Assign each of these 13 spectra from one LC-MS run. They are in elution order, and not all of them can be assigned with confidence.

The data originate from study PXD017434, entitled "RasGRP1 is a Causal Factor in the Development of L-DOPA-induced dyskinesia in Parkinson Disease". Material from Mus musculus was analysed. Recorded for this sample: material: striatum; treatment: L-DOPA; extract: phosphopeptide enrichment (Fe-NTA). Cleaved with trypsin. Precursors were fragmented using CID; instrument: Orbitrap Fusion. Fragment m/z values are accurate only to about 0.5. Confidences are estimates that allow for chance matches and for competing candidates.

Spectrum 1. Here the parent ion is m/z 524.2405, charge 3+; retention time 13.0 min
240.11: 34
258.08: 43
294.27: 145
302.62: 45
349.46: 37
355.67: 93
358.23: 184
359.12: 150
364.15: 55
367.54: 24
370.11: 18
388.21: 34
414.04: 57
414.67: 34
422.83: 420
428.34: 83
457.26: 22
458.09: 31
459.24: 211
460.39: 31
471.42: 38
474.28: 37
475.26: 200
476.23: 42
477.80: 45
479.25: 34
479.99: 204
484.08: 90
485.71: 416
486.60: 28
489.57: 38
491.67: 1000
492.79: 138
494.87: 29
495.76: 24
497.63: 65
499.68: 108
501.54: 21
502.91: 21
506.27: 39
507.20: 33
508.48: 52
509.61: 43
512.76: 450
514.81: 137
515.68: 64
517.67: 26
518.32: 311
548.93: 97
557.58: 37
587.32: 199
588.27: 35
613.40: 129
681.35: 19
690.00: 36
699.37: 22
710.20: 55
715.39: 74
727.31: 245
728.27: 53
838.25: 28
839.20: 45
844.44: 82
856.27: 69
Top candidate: (+229.16)-SAAQQENSS(+79.97)PSR
Reliability: good, 90%
Not ruled out: (+229.16)-SAAQQENS(+79.97)SPSR (speculative, 10%)
The peaks do not settle the modification site.
Peak labels for the leading candidate: 613.40: y5; 727.31: y6; 364.15: y6++; 856.27: y7; 388.21: b2; 459.24: b3; 587.32: b4; 294.27: b4++; 715.39: b5; 358.23: b5++; 844.44: b6; 422.83: b6++; 479.99: b7++; 258.08: y5-H3PO4++; 491.67: precursor-H3PO4+++; 518.32: precursor-H2O+++; 460.39: b3 13C; 588.27: b4 13C; 728.27: y6 13C

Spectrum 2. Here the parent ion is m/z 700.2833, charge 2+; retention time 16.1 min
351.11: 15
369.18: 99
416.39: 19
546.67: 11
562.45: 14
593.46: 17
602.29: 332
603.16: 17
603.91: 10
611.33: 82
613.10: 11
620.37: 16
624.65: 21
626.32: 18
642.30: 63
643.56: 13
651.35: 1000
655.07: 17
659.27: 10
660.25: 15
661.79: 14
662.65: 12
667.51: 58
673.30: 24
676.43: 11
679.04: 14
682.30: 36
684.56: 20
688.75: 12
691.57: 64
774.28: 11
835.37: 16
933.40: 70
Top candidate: (+229.16)-S(+79.97)GGDTHS(+79.97)PPR
Reliability: good, 85%
Not ruled out: (+229.16)-S(+79.97)GGDT(+79.97)HSPPR (speculative, 5%)
The peaks do not settle the modification site.
Peak labels for the leading candidate: 673.30: y5; 676.43: y6-H3PO4; 933.40: b7-H3PO4; 369.18: y3 or a1; 651.35: precursor-H3PO4++; 691.57: precursor-H2O++

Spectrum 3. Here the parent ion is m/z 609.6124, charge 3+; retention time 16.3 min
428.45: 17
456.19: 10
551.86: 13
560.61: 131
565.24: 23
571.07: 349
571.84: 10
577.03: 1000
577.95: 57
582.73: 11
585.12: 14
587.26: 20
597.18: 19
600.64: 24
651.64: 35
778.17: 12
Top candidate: (+229.16)-GTLGSSGSSGGSHPSS(+79.97)R
Reliability: speculative, 25%
Not ruled out: (+229.16)-GTLGSSGSSGGSHPS(+79.97)SR (speculative, 20%)
The peaks do not settle the modification site.
Peak labels for the leading candidate: 651.64: b13++; 565.24: y5-H3PO4; 577.03: precursor-H3PO4+++

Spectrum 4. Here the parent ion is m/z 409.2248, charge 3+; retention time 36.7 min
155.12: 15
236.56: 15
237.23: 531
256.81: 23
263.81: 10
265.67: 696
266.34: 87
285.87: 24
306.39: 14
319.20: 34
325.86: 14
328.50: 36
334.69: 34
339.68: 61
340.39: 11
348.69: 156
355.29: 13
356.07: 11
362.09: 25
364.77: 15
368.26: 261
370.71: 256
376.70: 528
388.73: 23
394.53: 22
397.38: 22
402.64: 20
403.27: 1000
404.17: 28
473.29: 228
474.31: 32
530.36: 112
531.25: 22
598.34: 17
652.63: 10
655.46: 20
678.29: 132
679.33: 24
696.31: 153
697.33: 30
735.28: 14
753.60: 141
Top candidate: (+229.16)-TS(+79.97)PTGPK(+229.16)
Reliability: fair, 80%
Not ruled out: (+229.16)-T(+79.97)SPTGPK(+229.16) (speculative, 10%)
The peaks do not settle the modification site.
Peak labels for the leading candidate: 473.29: y2; 237.23: y2++; 530.36: y3; 265.67: y3++; 696.31: b4; 348.69: b4++; 598.34: b4-H3PO4; 678.29: b4-H2O; 339.68: b4-H2O++; 655.46: b5-H3PO4; 368.26: b5-H2O++; 376.70: precursor-H3PO4+++; 403.27: precursor-H2O+++; 474.31: y2 13C; 531.25: y3 13C; 679.33: b4-H2O 13C; 697.33: b4 13C

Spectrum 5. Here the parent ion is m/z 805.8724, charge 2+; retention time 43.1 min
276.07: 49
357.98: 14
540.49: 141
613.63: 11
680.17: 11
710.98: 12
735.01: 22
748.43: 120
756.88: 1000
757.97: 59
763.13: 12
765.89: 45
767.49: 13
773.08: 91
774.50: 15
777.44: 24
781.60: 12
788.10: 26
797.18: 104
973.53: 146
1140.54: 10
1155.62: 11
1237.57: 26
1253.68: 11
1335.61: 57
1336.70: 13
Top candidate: (+229.16)-QLS(+79.97)PNGGQEDTR
Reliability: good, 90%
Peak labels: 276.07: y2; 973.53: y9; 1335.61: b10; 1155.62: y11-H3PO4; 540.49: b3-H3PO4; 1237.57: b10-H3PO4; 756.88: precursor-H3PO4++; 797.18: precursor-H2O++; 1336.70: b10 13C

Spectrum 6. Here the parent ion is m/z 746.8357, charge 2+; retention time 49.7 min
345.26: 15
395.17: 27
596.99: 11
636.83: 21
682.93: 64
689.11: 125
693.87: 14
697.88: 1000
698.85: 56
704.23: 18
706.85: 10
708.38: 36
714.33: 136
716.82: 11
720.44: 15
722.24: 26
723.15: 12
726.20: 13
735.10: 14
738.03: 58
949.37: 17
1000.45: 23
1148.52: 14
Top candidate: (+229.16)-DGSLNQS(+79.97)SGYR
Reliability: tentative, 45%
Not ruled out: (+229.16)-DGSLNQSS(+79.97)GYR (speculative, 35%); (+229.16)-DGS(+79.97)LNQSSGYR (speculative, 10%)
The peaks do not settle the modification site.
Peak labels for the leading candidate: 395.17: y3; 345.26: b1; 1000.45: b8-H3PO4; 697.88: precursor-H3PO4++; 738.03: precursor-H2O++

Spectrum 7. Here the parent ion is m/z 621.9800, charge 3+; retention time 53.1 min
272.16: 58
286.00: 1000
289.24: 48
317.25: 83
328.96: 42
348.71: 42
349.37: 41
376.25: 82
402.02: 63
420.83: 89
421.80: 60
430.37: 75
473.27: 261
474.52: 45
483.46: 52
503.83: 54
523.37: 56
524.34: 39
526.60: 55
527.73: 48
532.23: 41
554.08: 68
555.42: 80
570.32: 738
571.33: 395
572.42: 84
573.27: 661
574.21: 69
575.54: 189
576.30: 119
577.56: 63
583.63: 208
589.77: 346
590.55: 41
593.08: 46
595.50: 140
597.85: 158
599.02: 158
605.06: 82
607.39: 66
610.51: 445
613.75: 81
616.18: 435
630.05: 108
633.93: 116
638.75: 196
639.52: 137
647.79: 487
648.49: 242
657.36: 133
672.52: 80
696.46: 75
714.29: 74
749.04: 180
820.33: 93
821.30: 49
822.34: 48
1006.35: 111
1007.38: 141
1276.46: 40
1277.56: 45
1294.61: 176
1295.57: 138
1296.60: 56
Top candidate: (+229.16)-SPGT(+79.97)PAGEGSGSPPK(+229.16)
Reliability: good, 85%
Not ruled out: (+229.16)-S(+79.97)PGTPAGEGSGSPPK(+229.16) (speculative, 10%)
The peaks do not settle the modification site.
Peak labels for the leading candidate: 376.25: y1; 473.27: y2; 570.32: y3; 286.00: y3++; 657.36: y4; 714.29: y5; 317.25: b1; 820.33: b6; 1006.35: b8; 503.83: b8++; 532.23: b9++; 575.54: b10++; 1294.61: b12; 647.79: b12++; 420.83: y7-H2O++; 597.85: y11-H2O++; 648.49: y12-H3PO4++; 483.46: b9-H3PO4++; 555.42: b11-H3PO4++; 595.50: b11-H2O++; 1276.46: b12-H2O; 638.75: b12-H2O++; 289.24: a1; 589.77: precursor-H3PO4+++; 616.18: precursor-H2O+++; 821.30: b6 13C; 1295.57: b12 13C

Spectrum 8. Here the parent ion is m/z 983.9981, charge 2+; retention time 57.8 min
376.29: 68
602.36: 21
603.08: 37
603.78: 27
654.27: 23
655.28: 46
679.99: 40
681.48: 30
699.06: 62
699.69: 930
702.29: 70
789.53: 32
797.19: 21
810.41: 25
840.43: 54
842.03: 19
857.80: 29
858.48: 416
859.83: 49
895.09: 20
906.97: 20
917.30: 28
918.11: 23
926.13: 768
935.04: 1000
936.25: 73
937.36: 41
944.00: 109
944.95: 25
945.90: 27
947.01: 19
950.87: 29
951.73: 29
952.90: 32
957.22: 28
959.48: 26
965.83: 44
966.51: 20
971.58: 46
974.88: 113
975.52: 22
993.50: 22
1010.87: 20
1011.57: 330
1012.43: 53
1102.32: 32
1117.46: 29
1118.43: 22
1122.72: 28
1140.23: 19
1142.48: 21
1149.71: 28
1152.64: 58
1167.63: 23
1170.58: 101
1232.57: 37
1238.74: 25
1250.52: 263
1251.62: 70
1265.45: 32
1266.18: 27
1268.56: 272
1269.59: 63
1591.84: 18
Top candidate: (+229.16)-GTSQVSS(+79.97)PSQPPEK(+229.16)
Reliability: good, 95%
Peak labels: 376.29: y1; 602.36: y3; 699.69: y4; 1011.57: y7; 1265.45: y9; 702.29: b5; 789.53: b6; 1268.56: b10; 1591.84: b13; 681.48: y4-H2O; 810.41: y5-NH3; 993.50: y7-H2O; 1167.63: y9-H3PO4; 858.48: b7-H3PO4; 1170.58: b10-H3PO4; 1250.52: b10-H2O; 935.04: precursor-H3PO4++; 974.88: precursor-H2O++; 1012.43: y7 13C; 1269.59: b10 13C

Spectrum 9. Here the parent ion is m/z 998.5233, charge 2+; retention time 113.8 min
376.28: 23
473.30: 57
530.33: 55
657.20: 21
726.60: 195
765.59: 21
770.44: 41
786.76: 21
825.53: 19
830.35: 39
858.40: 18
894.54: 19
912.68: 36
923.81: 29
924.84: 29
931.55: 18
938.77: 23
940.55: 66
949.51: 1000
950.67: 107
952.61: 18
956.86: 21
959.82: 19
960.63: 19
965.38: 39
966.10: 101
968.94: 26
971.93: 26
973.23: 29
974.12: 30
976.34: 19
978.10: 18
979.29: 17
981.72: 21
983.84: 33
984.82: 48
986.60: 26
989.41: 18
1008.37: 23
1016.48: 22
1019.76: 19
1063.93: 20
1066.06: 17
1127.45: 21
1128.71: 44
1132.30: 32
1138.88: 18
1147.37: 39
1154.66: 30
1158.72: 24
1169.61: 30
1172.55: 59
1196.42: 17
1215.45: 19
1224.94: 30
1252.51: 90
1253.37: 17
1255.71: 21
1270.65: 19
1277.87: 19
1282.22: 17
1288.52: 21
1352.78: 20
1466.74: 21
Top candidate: (+229.16)-SAAES(+79.97)ISESVPVGPK(+229.16)
Reliability: fair, 70%
Not ruled out: (+229.16)-S(+79.97)AAESISESVPVGPK(+229.16) (speculative, 25%)
The peaks do not settle the modification site.
Peak labels for the leading candidate: 376.28: y1; 473.30: y2; 530.33: y3; 726.60: y5; 912.68: y7; 1128.71: y9; 1270.65: b10; 1466.74: b12; 657.20: b5-H3PO4; 770.44: b6-H3PO4; 986.60: b8-H3PO4; 1172.55: b10-H3PO4; 1252.51: b10-H2O; 949.51: precursor-H3PO4++; 1253.37: b10-H2O 13C

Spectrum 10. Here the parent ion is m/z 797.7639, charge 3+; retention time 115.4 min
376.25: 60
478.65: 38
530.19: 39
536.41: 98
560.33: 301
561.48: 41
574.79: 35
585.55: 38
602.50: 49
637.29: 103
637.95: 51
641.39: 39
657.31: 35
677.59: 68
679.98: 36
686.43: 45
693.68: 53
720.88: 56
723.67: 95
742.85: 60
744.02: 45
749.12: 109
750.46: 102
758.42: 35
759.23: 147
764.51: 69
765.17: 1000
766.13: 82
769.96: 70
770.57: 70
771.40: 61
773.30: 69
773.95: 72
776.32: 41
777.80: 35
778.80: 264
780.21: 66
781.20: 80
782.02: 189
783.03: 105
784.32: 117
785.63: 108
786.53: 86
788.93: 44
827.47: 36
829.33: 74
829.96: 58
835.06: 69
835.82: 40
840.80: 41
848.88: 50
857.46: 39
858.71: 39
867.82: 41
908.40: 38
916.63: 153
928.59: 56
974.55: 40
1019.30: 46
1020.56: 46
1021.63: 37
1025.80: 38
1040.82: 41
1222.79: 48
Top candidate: (+229.16)-NVSK(+229.16)S(+79.97)DSDLIAYPSK(+229.16)
Reliability: fair, 75%
Not ruled out: (+229.16)-NVS(+79.97)K(+229.16)SDSDLIAYPSK(+229.16) (speculative, 15%); (+229.16)-NVSK(+229.16)SDS(+79.97)DLIAYPSK(+229.16) (speculative, 5%)
The peaks do not settle the modification site.
Peak labels for the leading candidate: 376.25: y1; 560.33: y3; 723.67: y4; 1020.56: y7; 1222.79: y9; 530.19: b3; 686.43: b8++; 742.85: b9++; 835.06: b11++; 916.63: b12++; 536.41: b6-H3PO4++; 637.29: b8-H3PO4++; 750.46: b10-H3PO4++; 765.17: precursor-H3PO4+++; 561.48: y3 13C; 1021.63: y7 13C

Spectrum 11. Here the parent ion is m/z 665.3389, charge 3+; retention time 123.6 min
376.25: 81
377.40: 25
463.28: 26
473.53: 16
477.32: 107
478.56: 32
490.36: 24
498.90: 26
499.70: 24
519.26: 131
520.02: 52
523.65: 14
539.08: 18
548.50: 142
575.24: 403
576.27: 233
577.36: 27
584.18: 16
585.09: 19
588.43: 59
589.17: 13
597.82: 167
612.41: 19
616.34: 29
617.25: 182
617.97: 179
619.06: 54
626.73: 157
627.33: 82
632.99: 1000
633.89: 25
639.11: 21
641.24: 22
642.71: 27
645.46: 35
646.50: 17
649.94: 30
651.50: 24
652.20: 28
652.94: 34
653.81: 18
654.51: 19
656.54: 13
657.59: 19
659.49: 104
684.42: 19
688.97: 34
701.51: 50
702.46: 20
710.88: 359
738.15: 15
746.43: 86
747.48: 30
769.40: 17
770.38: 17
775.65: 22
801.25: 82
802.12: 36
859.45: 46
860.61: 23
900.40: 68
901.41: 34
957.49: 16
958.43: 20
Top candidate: (+229.16)-ETDPEVHLT(+79.97)WTK(+229.16)
Reliability: good, 90%
Not ruled out: (+229.16)-ETDPEVHLTWT(+79.97)K(+229.16) (speculative, 5%)
The peaks do not settle the modification site.
Peak labels for the leading candidate: 376.25: y1; 477.32: y2; 597.82: y7++; 575.24: b3; 801.25: b5; 900.40: b6; 519.26: b7++; 746.43: y4-H3PO4; 859.45: y5-H3PO4; 498.90: y6-H3PO4++; 548.50: y7-H3PO4++; 617.25: b9-H3PO4++; 632.99: precursor-H3PO4+++; 659.49: precursor-H2O+++; 377.40: y1 13C; 747.48: y4-H3PO4 13C; 802.12: b5 13C; 860.61: y5-H3PO4 13C; 901.41: b6 13C

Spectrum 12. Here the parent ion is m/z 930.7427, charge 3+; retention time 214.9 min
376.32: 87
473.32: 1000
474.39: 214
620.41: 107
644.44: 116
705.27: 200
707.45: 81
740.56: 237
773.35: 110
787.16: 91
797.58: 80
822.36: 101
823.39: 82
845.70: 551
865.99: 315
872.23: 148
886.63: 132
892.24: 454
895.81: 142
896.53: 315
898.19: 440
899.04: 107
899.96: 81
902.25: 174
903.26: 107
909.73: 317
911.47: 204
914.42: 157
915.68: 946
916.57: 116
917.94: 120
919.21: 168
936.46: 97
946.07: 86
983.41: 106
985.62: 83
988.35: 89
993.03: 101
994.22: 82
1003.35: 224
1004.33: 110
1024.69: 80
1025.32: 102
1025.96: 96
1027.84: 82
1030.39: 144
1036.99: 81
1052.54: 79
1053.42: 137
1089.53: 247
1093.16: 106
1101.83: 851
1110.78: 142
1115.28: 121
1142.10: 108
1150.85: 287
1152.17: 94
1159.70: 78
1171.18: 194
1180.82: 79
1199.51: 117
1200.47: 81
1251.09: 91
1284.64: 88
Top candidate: (+42.01)-S(+79.97)LQYGAEETPLAGS(+79.97)YGAADSFPK(+229.16)
Reliability: fair, 75%
Not ruled out: (+42.01)-S(+79.97)LQYGAEETPLAGSY(+79.97)GAADSFPK(+229.16) (speculative, 15%)
The peaks do not settle the modification site.
Peak labels for the leading candidate: 376.32: y1; 473.32: y2; 620.41: y3; 707.45: y4; 822.36: y5; 705.27: y11++; 740.56: y12++; 845.70: y14++; 895.81: y15++; 1025.32: y17++; 911.47: y16-H3PO4++; 644.44: b6-H3PO4; 773.35: b7-H3PO4; 983.41: b8-NH3; 1003.35: b9-H3PO4; 1284.64: b12-H3PO4; 1036.99: b20-H3PO4++; 1110.78: b21-H3PO4++; 898.19: precursor-H3PO4+++; 474.39: y2 13C; 1004.33: b9-H3PO4 13C

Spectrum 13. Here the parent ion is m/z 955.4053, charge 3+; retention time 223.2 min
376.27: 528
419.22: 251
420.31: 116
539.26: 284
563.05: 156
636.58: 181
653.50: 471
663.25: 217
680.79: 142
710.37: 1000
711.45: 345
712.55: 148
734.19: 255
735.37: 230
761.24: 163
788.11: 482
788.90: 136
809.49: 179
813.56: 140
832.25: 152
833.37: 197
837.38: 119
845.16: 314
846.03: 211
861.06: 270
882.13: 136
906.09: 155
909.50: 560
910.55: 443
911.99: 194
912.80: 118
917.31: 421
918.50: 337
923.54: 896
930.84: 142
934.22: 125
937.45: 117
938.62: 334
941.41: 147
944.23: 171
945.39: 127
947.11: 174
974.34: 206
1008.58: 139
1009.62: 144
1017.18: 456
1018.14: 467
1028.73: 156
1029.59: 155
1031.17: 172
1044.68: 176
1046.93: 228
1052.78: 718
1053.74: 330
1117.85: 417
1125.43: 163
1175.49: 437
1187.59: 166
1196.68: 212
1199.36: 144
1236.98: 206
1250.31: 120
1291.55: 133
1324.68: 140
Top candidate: (+42.01)-SGS(+79.97)YDEASEEITDSFWEVGNYK(+229.16)
Reliability: tentative, 60%
Not ruled out: (+42.01)-S(+79.97)GSYDEASEEITDSFWEVGNYK(+229.16) (speculative, 25%); (+42.01)-SGSYDEAS(+79.97)EEITDSFWEVGNYK(+229.16) (speculative, 5%)
The peaks do not settle the modification site.
Peak labels for the leading candidate: 376.27: y1; 539.26: y2; 653.50: y3; 710.37: y4; 809.49: y5; 938.62: y6; 563.05: y7++; 788.11: y11++; 1017.18: y15++; 1052.78: y16++; 761.24: b6; 832.25: b7; 419.22: b4-H3PO4; 663.25: b6-H3PO4; 734.19: b7-H3PO4; 1028.73: b17++ or b18-H3PO4++; 711.45: y4 13C